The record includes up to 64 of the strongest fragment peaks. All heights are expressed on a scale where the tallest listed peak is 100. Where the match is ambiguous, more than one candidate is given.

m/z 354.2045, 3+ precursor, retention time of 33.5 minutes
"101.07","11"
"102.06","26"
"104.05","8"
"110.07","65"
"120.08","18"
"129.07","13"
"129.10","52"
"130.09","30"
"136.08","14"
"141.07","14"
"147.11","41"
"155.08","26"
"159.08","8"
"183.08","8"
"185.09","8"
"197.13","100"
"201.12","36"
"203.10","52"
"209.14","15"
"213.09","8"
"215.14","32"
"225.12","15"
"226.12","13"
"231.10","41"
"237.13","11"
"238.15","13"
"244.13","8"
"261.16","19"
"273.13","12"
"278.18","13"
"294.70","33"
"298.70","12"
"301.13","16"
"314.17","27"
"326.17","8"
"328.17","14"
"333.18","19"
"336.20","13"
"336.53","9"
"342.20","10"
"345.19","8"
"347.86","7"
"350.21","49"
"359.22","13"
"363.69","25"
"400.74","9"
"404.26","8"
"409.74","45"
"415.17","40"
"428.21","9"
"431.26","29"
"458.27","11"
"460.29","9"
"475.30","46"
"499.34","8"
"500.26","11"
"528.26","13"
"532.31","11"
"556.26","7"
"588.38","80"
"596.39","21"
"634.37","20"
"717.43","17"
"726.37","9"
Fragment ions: 147.11 y1, 404.26 y3, 475.30 y4, 238.15 y4++, 588.38 y5, 294.70 y5++, 717.43 y6, 359.22 y6++, 409.74 y7++, 129.10 y1-H2O, 130.09 y1-NH3, 458.27 y4-NH3, 350.21 y6-H2O++, 400.74 y7-H2O++, 225.12 b2-H2O, 326.17 b3-H2O, 102.06 a1, 215.14 a2, 314.17 internal ELA
What it could be:
1) ELTELARTK [99%]
Chemical formula: C45H81N13O16 | Monoisotopic mass: 1059.5924 Da | Precursor error: -0.7 ppm | Explained intensity: 40% | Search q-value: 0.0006 | Species: Mus musculus | Order not fixed by the main ion series: E1-L2, R7-T8
Probable co-eluting peptide: HYGGLTGLNK [z=3] - 261.16 y2, 301.13 b2, 415.17 b4, 431.26 y4, 528.26 b5, 532.31 y5

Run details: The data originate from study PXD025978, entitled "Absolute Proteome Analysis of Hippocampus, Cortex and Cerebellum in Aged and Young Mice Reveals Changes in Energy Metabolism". organism=Mus musculus. Sample details: strain: C57BL/10J; extract: SDS lysate, MED FASP LysC and trypsin digest. The protease used was trypsin. Acquisition: HCD on Q Exactive HF.